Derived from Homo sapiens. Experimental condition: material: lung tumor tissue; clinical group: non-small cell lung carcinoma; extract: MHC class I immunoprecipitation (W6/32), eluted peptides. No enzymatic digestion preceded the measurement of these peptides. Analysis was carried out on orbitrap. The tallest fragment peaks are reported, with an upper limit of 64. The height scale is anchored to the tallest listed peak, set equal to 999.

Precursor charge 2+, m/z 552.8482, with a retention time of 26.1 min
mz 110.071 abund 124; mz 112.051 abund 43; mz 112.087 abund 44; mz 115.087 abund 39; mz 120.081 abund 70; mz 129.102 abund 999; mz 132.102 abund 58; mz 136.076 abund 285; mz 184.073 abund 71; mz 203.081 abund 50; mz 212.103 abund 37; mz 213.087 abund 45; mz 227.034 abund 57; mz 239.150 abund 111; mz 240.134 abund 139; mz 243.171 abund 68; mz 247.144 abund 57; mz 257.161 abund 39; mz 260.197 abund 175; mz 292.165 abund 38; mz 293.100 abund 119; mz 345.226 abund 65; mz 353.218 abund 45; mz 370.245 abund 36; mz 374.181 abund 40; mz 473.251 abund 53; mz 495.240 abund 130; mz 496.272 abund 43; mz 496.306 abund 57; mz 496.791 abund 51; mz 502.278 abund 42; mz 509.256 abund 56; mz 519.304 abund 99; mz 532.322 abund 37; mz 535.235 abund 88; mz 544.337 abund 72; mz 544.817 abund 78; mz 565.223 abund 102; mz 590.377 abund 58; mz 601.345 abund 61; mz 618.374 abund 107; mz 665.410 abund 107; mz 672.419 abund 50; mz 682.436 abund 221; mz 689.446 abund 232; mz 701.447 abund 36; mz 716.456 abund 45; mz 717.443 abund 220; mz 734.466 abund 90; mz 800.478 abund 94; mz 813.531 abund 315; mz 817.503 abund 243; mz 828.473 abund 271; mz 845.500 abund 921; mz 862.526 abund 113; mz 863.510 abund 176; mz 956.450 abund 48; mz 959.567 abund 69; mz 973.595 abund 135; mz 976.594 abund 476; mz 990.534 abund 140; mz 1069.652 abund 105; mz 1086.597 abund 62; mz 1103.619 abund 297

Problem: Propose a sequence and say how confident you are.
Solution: KYARVVQKL 99%

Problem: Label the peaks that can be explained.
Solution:
  132.102 y1 +L
  260.197 y2 +K
  813.531 y7
  976.594 y8 +Y
  292.165 b2 +KY
  519.304 b4 +AR
  618.374 b5 +V
  717.443 b6 +V
  845.500 b7 +Q
  973.595 b8 +K
  243.171 y2-NH3
  370.245 y3-H2O
  959.567 y8-NH3
  502.278 b4-NH3
  601.345 b5-NH3
  828.473 b7-NH3
  590.377 a5
  689.446 a6
  817.503 a7
  544.337 precursor-NH3 2+
  257.161 internal-QK
  112.087 R-NH3 immonium
  136.076 Y immonium

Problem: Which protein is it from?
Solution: TATA-box-binding protein (TBP, P20226), residues 236 to 244 (other genes whose proteins hold it: 1).

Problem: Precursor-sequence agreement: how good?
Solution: With a calculated m/z of 552.8480, the error comes to +0.3 ppm.